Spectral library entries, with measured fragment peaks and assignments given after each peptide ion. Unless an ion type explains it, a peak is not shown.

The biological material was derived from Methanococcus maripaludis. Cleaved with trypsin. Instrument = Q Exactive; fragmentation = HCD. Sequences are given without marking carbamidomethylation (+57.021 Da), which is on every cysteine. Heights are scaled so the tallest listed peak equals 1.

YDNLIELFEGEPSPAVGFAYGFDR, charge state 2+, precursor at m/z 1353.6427
228.14[0.04] "int. NL"
243.13[0.04] "int. IE"
341.22[0.05] "int. NLI"
343.16[0.07] "int. DNL"
393.14[0.18] "b3"
456.25[0.05] "int. DNLI"
478.23[0.11] "a4"
494.24[0.07] "y4"
506.23[0.13] "b4"
619.31[0.06] "b5"
657.30[0.09] "y5"
728.34[0.10] "y6"
731.33[0.08] "b6-NH3"
748.35[0.08] "b6"
844.41[0.04] "b7-NH3"
861.44[0.05] "b7"
932.43[0.21] "y8"
1031.50[0.07] "y9"
1199.59[0.21] "y11"
1286.62[0.04] "y12"
1383.67[1.00] "y13"
1512.72[0.06] "y14"
1569.73[0.37] "y15"
1680.76[0.04] "y16-H2O"
1698.78[0.24] "y16"
1845.85[0.37] "y17"
1958.93[0.16] "y18"
2069.95[0.04] "y19-H2O"
2087.98[0.18] "y19"
2201.05[0.04] "y20"
Probability correct: 99%

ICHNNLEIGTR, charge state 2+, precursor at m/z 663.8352
110.07[0.50] "imm H"
175.12[0.17] "y1"
246.13[0.06] "a2"
252.11[0.14] "int. HN"
274.12[0.11] "b2"
298.10[0.17] "int. CH"
333.19[0.19] "y3"
411.18[0.16] "b3"
446.27[0.25] "y4"
518.76[0.15] "y9-NH3²⁺"
525.23[0.05] "b4"
527.28[1.00] "y9²⁺"
575.32[0.19] "y5"
598.29[0.08] "y10-H2O²⁺"
598.78[0.19] "y10-NH3²⁺"
607.29[0.49] "y10²⁺"
639.27[0.06] "b5"
655.32[0.09] "parent-NH3²⁺"
688.40[0.16] "y6"
802.44[0.33] "y7"
881.39[0.06] "b7"
899.46[0.09] "y8-NH3"
916.49[0.80] "y8"
1036.52[0.05] "y9-NH3"
1053.55[0.54] "y9"
Probability correct: 99%